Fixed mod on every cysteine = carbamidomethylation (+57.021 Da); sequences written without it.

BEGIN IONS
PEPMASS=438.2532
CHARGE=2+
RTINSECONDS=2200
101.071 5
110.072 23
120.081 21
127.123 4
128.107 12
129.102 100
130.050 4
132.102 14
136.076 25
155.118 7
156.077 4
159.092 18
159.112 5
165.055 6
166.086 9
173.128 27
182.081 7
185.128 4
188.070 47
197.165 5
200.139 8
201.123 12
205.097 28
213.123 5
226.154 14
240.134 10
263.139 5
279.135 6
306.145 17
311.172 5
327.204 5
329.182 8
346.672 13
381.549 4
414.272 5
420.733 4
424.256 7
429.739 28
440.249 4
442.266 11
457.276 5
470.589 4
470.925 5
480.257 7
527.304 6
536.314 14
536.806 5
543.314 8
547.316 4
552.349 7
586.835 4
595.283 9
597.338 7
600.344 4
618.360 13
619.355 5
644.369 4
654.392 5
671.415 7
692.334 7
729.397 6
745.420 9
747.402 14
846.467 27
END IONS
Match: KEAKLTW (high, 99%)
PTMs: none; Elemental formula: C41H66N10O11; Theoretical neutral mass: 874.4913 Da; Precursor error: +0.7 ppm; Intensity explained: 27%; Bonds covered: 6 of 6; From protein: Man(5)GlcNAc(2)-PP-dolichol translocation protein RFT1 (RFT1, Q96AA3); Taxon: Homo sapiens; Measured neutral mass: 874.492 Da; Residues the ladder does not order: none
Labelled peaks: y1 205.10; y2 306.15; y5 618.36; y6 747.40; b3 329.18; b4 457.28; b6 671.42; y5-H2O 600.34; y6-H2O 729.40; b2-H2O 240.13; b3-H2O 311.17; b4-NH3 440.25; b5-H2O 552.35; b6-H2O 2+ 327.20; parent-NH3 2+ 429.74; int. AKLT 414.27; int. EAKL 442.27; immonium W 159.09

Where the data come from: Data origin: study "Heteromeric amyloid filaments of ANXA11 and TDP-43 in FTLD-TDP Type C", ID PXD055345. The material is from Homo sapiens. Recorded for this sample: material: prefrontal cortex, sarkosyl-insoluble filament extract; clinical group: FTLD-TDP type C; extract: sarkosyl-insoluble, chymotrypsin digest; fraction: 2. Proteins were cut into peptides with chymotrypsin. Instrument: Q Exactive Plus, HCD.